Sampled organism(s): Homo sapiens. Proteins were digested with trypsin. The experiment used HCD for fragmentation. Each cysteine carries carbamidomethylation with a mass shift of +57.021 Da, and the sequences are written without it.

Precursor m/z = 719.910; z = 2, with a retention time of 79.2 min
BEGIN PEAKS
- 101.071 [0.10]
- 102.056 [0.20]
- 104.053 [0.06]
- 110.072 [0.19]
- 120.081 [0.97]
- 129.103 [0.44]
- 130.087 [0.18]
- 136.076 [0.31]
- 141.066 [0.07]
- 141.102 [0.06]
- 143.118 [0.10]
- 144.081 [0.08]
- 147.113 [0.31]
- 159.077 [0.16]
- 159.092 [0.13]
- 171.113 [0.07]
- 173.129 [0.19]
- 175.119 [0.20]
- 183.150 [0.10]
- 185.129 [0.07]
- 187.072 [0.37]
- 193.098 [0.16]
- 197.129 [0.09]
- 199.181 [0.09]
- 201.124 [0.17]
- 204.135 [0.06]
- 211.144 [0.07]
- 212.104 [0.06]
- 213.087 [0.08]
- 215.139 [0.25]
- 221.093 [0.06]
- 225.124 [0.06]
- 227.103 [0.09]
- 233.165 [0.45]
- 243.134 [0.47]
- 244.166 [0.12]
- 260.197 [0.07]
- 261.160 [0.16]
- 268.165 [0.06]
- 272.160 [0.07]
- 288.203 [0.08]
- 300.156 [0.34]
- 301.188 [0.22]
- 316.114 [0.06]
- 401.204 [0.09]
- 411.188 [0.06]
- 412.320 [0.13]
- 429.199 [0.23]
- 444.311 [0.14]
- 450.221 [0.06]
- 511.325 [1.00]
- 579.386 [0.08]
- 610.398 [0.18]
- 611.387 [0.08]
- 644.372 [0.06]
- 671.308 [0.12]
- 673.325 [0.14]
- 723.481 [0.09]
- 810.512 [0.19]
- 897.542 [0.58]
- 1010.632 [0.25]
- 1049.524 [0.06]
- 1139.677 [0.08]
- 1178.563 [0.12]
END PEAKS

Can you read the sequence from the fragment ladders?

Neutral precursor mass: 1437.805 Da, from m/z 719.910 at charge 2+.

The y series goes from the C-terminus, and its starting value is water plus a proton (19.018):
y1 147.113: +128.095 = K
y2 244.166: +97.053 = P
y3 301.188: +57.022 = G
y5 511.325: +210.137 = a gap that could be L/I + P
y6 610.398: +99.073 = V
y7 723.481: +113.083 = L/I
y8 810.512: +87.031 = S
y9 897.542: +87.030 = S
y10 1010.632: +113.090 = L/I
y11 1139.677: +129.045 = E
How far from the last y ion to MH+? 299.14 = an unresolved gap

The b ladder begins at 1.007 (a proton) and is read from the N-terminus:
b? 187.072: +186.065 = a gap that could be W, or A + D, or E + G
b? 300.156: +113.084 = L/I
b? 429.199: +129.043 = E

That gives <186.065>LELSSLV<210.137>GPK; these steps do not settle the rest. Leu and Ile weigh the same, so both are written L.

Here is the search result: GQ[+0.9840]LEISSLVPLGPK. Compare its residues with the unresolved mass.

- GQ[+0.9840]: calculated 186.064, observed 186.065
- PL: calculated 210.137, observed 210.137
The peptide's calculated mass is 1437.808 Da.

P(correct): 99%
What each peak is: 511.325 y5; 897.542 y9; 129.103 y1-H2O; 187.072 b2; 300.156 b3; 147.113 y1; 1010.632 y10; 429.199 b4; 301.188 y3; 102.056 Imm-E; 810.512 y8; 610.398 y6; 130.087 y1-NH3; 159.077 a2; 244.166 y2; 401.204 a4; 723.481 y7; 1139.677 y11; 272.160 a3; 268.165 int(PLG); 411.188 b4-H2O